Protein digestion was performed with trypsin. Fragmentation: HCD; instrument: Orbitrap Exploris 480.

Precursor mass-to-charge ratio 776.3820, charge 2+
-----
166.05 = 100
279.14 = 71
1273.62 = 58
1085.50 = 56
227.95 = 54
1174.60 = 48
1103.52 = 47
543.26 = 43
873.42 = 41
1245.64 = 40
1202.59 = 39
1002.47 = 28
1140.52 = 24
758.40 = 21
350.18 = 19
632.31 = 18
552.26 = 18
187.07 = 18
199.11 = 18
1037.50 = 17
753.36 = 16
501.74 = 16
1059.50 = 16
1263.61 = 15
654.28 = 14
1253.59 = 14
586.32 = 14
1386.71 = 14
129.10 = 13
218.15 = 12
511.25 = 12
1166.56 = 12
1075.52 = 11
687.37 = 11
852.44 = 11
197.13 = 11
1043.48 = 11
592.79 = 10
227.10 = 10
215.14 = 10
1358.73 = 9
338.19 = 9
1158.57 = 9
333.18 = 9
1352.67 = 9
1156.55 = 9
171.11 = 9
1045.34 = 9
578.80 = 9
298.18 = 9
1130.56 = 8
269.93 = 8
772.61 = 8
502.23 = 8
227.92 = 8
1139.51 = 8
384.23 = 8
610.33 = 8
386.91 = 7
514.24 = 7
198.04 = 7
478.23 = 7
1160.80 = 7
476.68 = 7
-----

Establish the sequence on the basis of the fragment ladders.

Precursor (2+) at m/z 776.3820: neutral mass 1550.749 Da.

y ladder (C-terminus first), start = water + proton (19.018):
y1 166.05: +147.03 = M(+15.99)
y2 279.14: +113.09 = L/I
y3 350.18: +71.04 = A
Whole peptide (MH+) minus the last y ion: 1201.58 = a gap of unknown composition

b fragments, read from the N-terminus, starting with one proton (1.007):
b? 384.23: +383.22 = a gap of unknown composition
b? 586.32: +202.09 = a gap that may be A + M, or T + T (this step gives no order)
b? 687.37: +101.05 = T
b? 758.40: +71.03 = A
b? 873.42: +115.02 = D
b? 1002.47: +129.05 = E
b? 1103.52: +101.05 = T
b? 1202.59: +99.07 = V
b? 1273.62: +71.03 = A
b? 1386.71: +113.09 = L/I
Subtract the last b ion from the whole peptide (MH+, less water): 147.04 = M(+15.99)

Reading, N- to C-terminus: (383.22 Da)(202.09 Da)TADETVALM(ox) (unresolved stretches are given as masses). Each L may be isoleucine.

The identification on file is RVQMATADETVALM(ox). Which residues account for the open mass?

383.22: RVQ, 383.228 by calculation
202.09: MA, 202.078 by calculation
The whole peptide comes to 1550.743 Da, against 1550.749 measured.

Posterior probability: 0.99
Assignments:
ion	m/z
y1	166.05
int. VA	171.11
int. AD	187.07
y2-CH4SO	215.14
y2	279.14
y3	350.18
b3	384.23
b9^2+	501.74
b10-H2O^2+	543.26
b10^2+	552.26
b5	586.32
b11-H2O^2+	592.79
b6	687.37
b7	758.40
b8	873.42
b9	1002.47
a10	1075.52
b10-H2O	1085.50
b10	1103.52
a11	1174.60
b11	1202.59
b12	1273.62
b13	1386.71